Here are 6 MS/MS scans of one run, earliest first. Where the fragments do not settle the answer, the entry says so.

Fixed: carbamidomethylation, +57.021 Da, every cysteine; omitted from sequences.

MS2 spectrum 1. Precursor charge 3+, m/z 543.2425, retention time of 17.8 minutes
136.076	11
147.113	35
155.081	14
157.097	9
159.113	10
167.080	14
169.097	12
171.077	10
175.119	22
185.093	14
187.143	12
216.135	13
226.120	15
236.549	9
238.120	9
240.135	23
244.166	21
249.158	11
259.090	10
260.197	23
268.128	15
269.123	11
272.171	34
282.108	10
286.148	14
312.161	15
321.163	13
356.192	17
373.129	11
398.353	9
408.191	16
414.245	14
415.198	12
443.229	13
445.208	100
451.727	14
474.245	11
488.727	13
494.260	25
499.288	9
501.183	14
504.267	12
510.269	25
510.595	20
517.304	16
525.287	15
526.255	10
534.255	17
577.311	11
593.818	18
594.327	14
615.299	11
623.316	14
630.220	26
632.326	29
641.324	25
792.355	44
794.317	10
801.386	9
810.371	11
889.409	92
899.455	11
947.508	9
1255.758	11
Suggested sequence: SKS(+79.97)APTSPCDQELK 0.80; alternatively SKSAPT(+79.97)SPCDQELK 0.05; alternatively S(+79.97)KSAPTSPCDQELK 0.05; alternatively SKSAPTS(+79.97)PCDQELK 0.05
Species: Mus musculus
Peak assignments (best match):
136.076	11	n/a
147.113	35	y1
155.081	14	n/a
157.097	9	n/a
159.113	10	n/a
167.080	14	n/a
169.097	12	n/a
171.077	10	n/a
175.119	22	n/a
185.093	14	n/a
187.143	12	n/a
216.135	13	b2
226.120	15	n/a
236.549	9	n/a
238.120	9	n/a
240.135	23	n/a
244.166	21	n/a
249.158	11	n/a
259.090	10	n/a
260.197	23	y2
268.128	15	n/a
269.123	11	n/a
272.171	34	n/a
282.108	10	n/a
286.148	14	n/a
312.161	15	n/a
321.163	13	b7-H3PO4 2+
356.192	17	b4-H3PO4
373.129	11	n/a
398.353	9	n/a
408.191	16	n/a
414.245	14	n/a
415.198	12	n/a
443.229	13	n/a
445.208	100	y7 2+
451.727	14	n/a
474.245	11	n/a
488.727	13	y8 2+
494.260	25	n/a
499.288	9	y4-H2O
501.183	14	n/a
504.267	12	n/a
510.269	25	n/a
510.595	20	n/a
517.304	16	y4
525.287	15	n/a
526.255	10	n/a
534.255	17	n/a
577.311	11	n/a
593.818	18	n/a
594.327	14	n/a
615.299	11	y5-NH3
623.316	14	n/a
630.220	26	internal-PCDQE
632.326	29	y5
641.324	25	b7-H3PO4
792.355	44	y6
794.317	10	n/a
801.386	9	n/a
810.371	11	n/a
889.409	92	y7
899.455	11	n/a
947.508	9	n/a
1255.758	11	n/a

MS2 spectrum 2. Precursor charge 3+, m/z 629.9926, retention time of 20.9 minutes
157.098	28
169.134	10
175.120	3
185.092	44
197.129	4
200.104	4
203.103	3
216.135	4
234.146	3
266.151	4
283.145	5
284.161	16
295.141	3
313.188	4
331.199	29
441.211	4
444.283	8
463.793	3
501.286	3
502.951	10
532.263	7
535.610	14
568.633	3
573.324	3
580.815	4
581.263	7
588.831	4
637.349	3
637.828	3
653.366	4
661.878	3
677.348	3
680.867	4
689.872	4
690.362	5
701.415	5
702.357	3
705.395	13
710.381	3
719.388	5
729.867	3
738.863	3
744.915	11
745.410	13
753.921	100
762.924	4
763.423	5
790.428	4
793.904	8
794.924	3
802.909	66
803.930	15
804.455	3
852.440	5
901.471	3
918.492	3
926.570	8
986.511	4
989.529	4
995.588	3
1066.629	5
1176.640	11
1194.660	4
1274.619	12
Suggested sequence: SPVPSQQAS(+79.97)PKKELPSK 0.99
Formula: C79H135N22O29P | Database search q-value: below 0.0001 | Species: Mus musculus
Peak assignments:
157.098	28	a2
169.134	10	internal-PV-CO
175.120	3	n/a
185.092	44	b2
197.129	4	internal-PV
200.104	4	internal-QA
203.103	3	n/a
216.135	4	y2-H2O
234.146	3	y2
266.151	4	b3-H2O
283.145	5	n/a
284.161	16	b3
295.141	3	n/a
313.188	4	y3-H2O
331.199	29	y3
441.211	4	internal-PSQQ
444.283	8	y4
463.793	3	y8 2+
501.286	3	n/a
502.951	10	n/a
532.263	7	n/a
535.610	14	y14 3+
568.633	3	y15 3+
573.324	3	y5
580.815	4	n/a
581.263	7	n/a
588.831	4	n/a
637.349	3	n/a
637.828	3	y11-H2O 2+
653.366	4	n/a
661.878	3	y12-H3PO4 2+
677.348	3	n/a
680.867	4	n/a
689.872	4	n/a
690.362	5	n/a
701.415	5	y6
702.357	3	y12-NH3 2+
705.395	13	y13-H3PO4 2+
710.381	3	n/a
719.388	5	n/a
729.867	3	n/a
738.863	3	n/a
744.915	11	n/a
745.410	13	n/a
753.921	100	y14-H3PO4 2+
762.924	4	n/a
763.423	5	n/a
790.428	4	n/a
793.904	8	y14-H2O 2+
794.924	3	n/a
802.909	66	y14 2+
803.930	15	n/a
804.455	3	n/a
852.440	5	y15 2+
901.471	3	n/a
918.492	3	n/a
926.570	8	y8
986.511	4	n/a
989.529	4	n/a
995.588	3	y9-H3PO4
1066.629	5	y10-H3PO4
1176.640	11	n/a
1194.660	4	n/a
1274.619	12	n/a

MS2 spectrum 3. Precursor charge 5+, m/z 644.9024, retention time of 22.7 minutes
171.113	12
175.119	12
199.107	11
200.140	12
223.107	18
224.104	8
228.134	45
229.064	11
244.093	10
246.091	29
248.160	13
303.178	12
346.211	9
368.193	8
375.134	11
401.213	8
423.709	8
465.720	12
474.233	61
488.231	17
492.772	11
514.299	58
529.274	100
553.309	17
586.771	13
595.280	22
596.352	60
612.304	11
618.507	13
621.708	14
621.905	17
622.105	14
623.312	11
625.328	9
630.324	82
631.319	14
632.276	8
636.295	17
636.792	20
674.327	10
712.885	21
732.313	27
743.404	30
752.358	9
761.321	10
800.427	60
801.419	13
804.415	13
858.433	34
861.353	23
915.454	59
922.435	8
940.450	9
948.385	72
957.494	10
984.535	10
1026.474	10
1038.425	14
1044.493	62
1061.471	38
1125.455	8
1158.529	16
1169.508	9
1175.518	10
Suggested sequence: TPNHDGGKHTEPNETT(+79.97)PLTEPEKGPVETK 0.25; alternatively T(+79.97)PNHDGGKHTEPNETTPLTEPEKGPVETK 0.20; alternatively TPNHDGGKHTEPNET(+79.97)TPLTEPEKGPVETK 0.10; alternatively TPNHDGGKHT(+79.97)EPNETTPLTEPEKGPVETK 0.05
Peak assignments (best match):
171.113	12	a2
175.119	12	n/a
199.107	11	b2
200.140	12	n/a
223.107	18	n/a
224.104	8	n/a
228.134	45	n/a
229.064	11	n/a
244.093	10	n/a
246.091	29	n/a
248.160	13	y2
303.178	12	n/a
346.211	9	n/a
368.193	8	n/a
375.134	11	n/a
401.213	8	n/a
423.709	8	n/a
465.720	12	n/a
474.233	61	n/a
488.231	17	n/a
492.772	11	y9 2+
514.299	58	n/a
529.274	100	n/a
553.309	17	n/a
586.771	13	n/a
595.280	22	n/a
596.352	60	n/a
612.304	11	n/a
618.507	13	n/a
621.708	14	n/a
621.905	17	n/a
622.105	14	n/a
623.312	11	n/a
625.328	9	n/a
630.324	82	n/a
631.319	14	n/a
632.276	8	n/a
636.295	17	b12 2+
636.792	20	b12 2+ isotope
674.327	10	n/a
712.885	21	y13 2+
732.313	27	n/a
743.404	30	n/a
752.358	9	n/a
761.321	10	n/a
800.427	60	n/a
801.419	13	n/a
804.415	13	n/a
858.433	34	n/a
861.353	23	n/a
915.454	59	n/a
922.435	8	n/a
940.450	9	n/a
948.385	72	n/a
957.494	10	n/a
984.535	10	y9
1026.474	10	n/a
1038.425	14	n/a
1044.493	62	n/a
1061.471	38	n/a
1125.455	8	n/a
1158.529	16	n/a
1169.508	9	n/a
1175.518	10	n/a
Probably mixed in: MNEDGLTPEQR, 2+, precursor 645.30. Ions: y1 175.119, b2 246.091, y2 303.178, b3 375.134, y4 529.274, y5 630.324, y6 743.404, y7 800.427, y8 915.454, y9 1044.493

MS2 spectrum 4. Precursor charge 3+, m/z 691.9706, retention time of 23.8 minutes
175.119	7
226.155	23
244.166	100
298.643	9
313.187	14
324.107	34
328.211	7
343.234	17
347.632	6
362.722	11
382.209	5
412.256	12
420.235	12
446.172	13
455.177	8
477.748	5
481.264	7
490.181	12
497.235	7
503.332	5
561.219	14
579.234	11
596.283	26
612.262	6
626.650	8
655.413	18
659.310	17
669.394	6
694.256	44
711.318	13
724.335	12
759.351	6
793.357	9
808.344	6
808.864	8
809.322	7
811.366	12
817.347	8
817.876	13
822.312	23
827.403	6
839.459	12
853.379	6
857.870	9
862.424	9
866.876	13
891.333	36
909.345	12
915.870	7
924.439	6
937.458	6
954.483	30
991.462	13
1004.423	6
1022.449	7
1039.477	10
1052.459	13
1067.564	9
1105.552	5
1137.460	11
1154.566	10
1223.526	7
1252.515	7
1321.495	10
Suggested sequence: RS(+79.97)PSADQSLDDS(+79.97)PSKVPK 0.99
Formula: C79H134N24O37P2 | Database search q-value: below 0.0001 | Species: Mus musculus
Peak assignments:
175.119	7	n/a
226.155	23	y2-H2O
244.166	100	y2
298.643	9	b6-H3PO4 2+
313.187	14	internal-PSK
324.107	34	b2
328.211	7	y6 2+
343.234	17	y3
347.632	6	b6 2+
362.722	11	y7-H3PO4 2+
382.209	5	n/a
412.256	12	internal-PSKV
420.235	12	y8-H3PO4 2+
446.172	13	b8-H2O 2+
455.177	8	b8 2+
477.748	5	y9-H3PO4 2+
481.264	7	n/a
490.181	12	b4-H2O
497.235	7	n/a
503.332	5	n/a
561.219	14	b5-H2O
579.234	11	b5
596.283	26	b6-H3PO4
612.262	6	n/a
626.650	8	n/a
655.413	18	y6
659.310	17	p-H3PO4 3+
669.394	6	n/a
694.256	44	b6
711.318	13	n/a
724.335	12	b7-H3PO4
759.351	6	n/a
793.357	9	n/a
808.344	6	n/a
808.864	8	n/a
809.322	7	n/a
811.366	12	b8-H3PO4
817.347	8	b15-H3PO4 2+
817.876	13	n/a
822.312	23	b7
827.403	6	n/a
839.459	12	y8-H3PO4
853.379	6	n/a
857.870	9	n/a
862.424	9	n/a
866.876	13	b16-H3PO4 2+
891.333	36	b8-H2O
909.345	12	b8
915.870	7	b16 2+
924.439	6	n/a
937.458	6	n/a
954.483	30	y9-H3PO4
991.462	13	n/a
1004.423	6	b9-H2O
1022.449	7	n/a
1039.477	10	b10-H3PO4
1052.459	13	y9
1067.564	9	y10-H3PO4
1105.552	5	n/a
1137.460	11	b10
1154.566	10	n/a
1223.526	7	n/a
1252.515	7	n/a
1321.495	10	b12-H3PO4

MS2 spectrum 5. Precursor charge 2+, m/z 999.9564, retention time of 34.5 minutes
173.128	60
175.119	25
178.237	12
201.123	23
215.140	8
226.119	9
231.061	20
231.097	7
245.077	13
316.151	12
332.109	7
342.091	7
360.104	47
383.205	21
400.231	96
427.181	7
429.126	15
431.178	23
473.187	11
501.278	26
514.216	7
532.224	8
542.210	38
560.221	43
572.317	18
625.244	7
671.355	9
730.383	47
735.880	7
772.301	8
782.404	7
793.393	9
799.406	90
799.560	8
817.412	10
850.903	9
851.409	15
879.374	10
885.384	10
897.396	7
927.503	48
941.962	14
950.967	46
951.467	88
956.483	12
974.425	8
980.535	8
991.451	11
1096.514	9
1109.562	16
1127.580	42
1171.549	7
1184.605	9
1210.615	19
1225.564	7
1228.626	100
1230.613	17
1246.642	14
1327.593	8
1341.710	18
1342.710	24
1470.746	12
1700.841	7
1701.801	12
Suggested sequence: SIDDEITEAKS(+79.97)GTATPQR 0.95
Formula: C78H132N23O36P | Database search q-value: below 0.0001 | Species: Mus musculus
Peak assignments:
173.128	60	a2
175.119	25	y1
178.237	12	n/a
201.123	23	b2
215.140	8	internal-IT
226.119	9	internal-PQ
231.061	20	internal-DD
231.097	7	internal-TE
245.077	13	internal-DE
316.151	12	b3
332.109	7	n/a
342.091	7	internal-DDE-H2O
360.104	47	internal-DDE
383.205	21	y3-NH3
400.231	96	y3
427.181	7	n/a
429.126	15	n/a
431.178	23	b4
473.187	11	internal-IDDE
501.278	26	y4
514.216	7	n/a
532.224	8	a5
542.210	38	b5-H2O
560.221	43	b5
572.317	18	y5
625.244	7	n/a
671.355	9	y13-H3PO4 2+
730.383	47	y7
735.880	7	y14-H3PO4 2+
772.301	8	n/a
782.404	7	n/a
793.393	9	y15-H3PO4 2+
799.406	90	y8-H3PO4
799.560	8	n/a
817.412	10	n/a
850.903	9	y16-H3PO4 2+
851.409	15	y16-H3PO4 2+ isotope
879.374	10	y8-H2O
885.384	10	b8-H2O
897.396	7	y8
927.503	48	y9-H3PO4
941.962	14	n/a
950.967	46	p-H3PO4 2+
951.467	88	p-H3PO4 2+ isotope
956.483	12	n/a
974.425	8	b9
980.535	8	n/a
991.451	11	p-NH3 2+
1096.514	9	y10
1109.562	16	n/a
1127.580	42	y11-H3PO4
1171.549	7	b11-H3PO4
1184.605	9	n/a
1210.615	19	n/a
1225.564	7	y11
1228.626	100	y12-H3PO4
1230.613	17	n/a
1246.642	14	n/a
1327.593	8	n/a
1341.710	18	y13-H3PO4
1342.710	24	y13-H3PO4 isotope
1470.746	12	y14-H3PO4
1700.841	7	n/a
1701.801	12	n/a

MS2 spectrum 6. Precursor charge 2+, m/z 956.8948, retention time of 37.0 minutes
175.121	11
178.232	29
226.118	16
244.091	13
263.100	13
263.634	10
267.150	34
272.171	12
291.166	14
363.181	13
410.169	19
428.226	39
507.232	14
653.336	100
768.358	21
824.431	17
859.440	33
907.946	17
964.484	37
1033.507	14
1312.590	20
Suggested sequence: FFDENES(+79.97)PVDPQHGSK 0.90
Formula: C80H114N21O32P | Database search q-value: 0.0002 | Species: Mus musculus
Peak assignments:
175.121	11	n/a
178.232	29	n/a
226.118	16	internal-PQ
244.091	13	internal-EN
263.100	13	internal-FD
263.634	10	n/a
267.150	34	a2
272.171	12	n/a
291.166	14	y3
363.181	13	n/a
410.169	19	b3
428.226	39	y4
507.232	14	internal-PQHGS
653.336	100	y6
768.358	21	y7
824.431	17	n/a
859.440	33	n/a
907.946	17	n/a
964.484	37	y9
1033.507	14	y10-H3PO4
1312.590	20	n/a

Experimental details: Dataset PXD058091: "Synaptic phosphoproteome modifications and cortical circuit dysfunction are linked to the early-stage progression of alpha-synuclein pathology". The sample was obtained from Mus musculus. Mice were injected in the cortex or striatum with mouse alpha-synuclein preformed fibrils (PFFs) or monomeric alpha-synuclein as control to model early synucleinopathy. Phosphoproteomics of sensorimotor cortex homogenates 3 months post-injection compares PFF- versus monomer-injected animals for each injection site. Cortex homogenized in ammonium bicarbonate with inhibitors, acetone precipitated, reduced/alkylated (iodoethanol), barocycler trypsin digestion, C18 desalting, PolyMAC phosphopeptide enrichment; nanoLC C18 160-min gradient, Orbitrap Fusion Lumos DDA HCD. Sample conditions: strain: C57; material: sensorimotor cortex homogenate; treatment: alpha-synuclein preformed fibrils; time: 3 months post-injection; extract: phosphopeptide enrichment (PolyMAC). Proteins were proteolysed with trypsin. Setup: Orbitrap Fusion Lumos, HCD.